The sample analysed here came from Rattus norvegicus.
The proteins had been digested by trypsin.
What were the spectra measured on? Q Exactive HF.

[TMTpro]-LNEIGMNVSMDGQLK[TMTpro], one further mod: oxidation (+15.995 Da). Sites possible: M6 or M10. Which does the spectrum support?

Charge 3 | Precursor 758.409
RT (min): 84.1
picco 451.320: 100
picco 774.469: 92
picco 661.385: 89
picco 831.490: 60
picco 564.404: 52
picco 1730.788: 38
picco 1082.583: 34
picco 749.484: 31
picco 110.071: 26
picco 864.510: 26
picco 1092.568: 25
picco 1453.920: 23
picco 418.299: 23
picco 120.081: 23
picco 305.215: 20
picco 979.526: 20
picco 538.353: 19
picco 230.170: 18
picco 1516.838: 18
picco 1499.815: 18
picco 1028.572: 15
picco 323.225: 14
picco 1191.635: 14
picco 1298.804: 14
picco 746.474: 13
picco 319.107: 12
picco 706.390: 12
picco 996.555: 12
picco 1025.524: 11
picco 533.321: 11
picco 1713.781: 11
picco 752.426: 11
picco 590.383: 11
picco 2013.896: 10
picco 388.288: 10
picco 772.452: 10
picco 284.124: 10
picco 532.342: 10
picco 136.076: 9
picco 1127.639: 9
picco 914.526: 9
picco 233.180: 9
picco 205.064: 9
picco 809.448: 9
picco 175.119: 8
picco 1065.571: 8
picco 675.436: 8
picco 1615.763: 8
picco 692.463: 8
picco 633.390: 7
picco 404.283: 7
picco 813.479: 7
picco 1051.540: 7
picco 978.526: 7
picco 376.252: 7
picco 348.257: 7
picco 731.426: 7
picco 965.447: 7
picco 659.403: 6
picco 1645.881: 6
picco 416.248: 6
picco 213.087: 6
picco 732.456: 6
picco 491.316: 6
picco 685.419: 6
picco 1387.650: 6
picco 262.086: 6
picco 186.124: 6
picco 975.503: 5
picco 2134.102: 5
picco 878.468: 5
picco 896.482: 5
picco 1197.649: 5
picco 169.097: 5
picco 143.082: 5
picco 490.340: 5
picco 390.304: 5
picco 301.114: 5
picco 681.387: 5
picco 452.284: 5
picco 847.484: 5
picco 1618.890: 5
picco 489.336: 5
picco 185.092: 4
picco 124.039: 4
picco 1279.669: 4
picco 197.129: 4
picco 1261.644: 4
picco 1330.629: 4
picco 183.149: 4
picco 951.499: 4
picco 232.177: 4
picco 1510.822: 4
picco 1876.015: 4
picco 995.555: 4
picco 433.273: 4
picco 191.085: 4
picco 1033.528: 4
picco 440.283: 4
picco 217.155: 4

M6 accounts for y7 at 1082.583, b7 at 1092.568 and b8 at 1191.635, which M10 cannot do. The modification resides on M6; written in full, [TMTpro]-LNEIGM[Oxidation]NVSMDGQLK[TMTpro].

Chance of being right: 0.99
Peak assignments:
* 451.32 = y1
* 564.40 = y2
* 692.46 = y3
* 749.48 = y4
* 864.51 = y5
* 995.56 = y6
* 1082.58 = y7
* 418.30 = b1
* 532.34 = b2
* 661.39 = b3
* 774.47 = b4
* 831.49 = b5
* 978.53 = b6
* 1092.57 = b7
* 1191.64 = b8
* 675.44 = y3-NH3
* 732.46 = y4-NH3
* 847.48 = y5-NH3
* 813.48 = b5-H2O
* 914.53 = b6-CH4SO
* 1028.57 = b7-CH4SO
* 1127.64 = b8-CH4SO
* 1261.64 = b9-NH3
* 390.30 = a1
* 633.39 = a3
* 746.47 = a4
* 205.06 = internal GM[Oxidation]
* 262.09 = internal M[Oxidation]N
* 301.11 = internal DGQ
* 319.11 = internal GM[Oxidation]N
* 305.22 = cleaved tag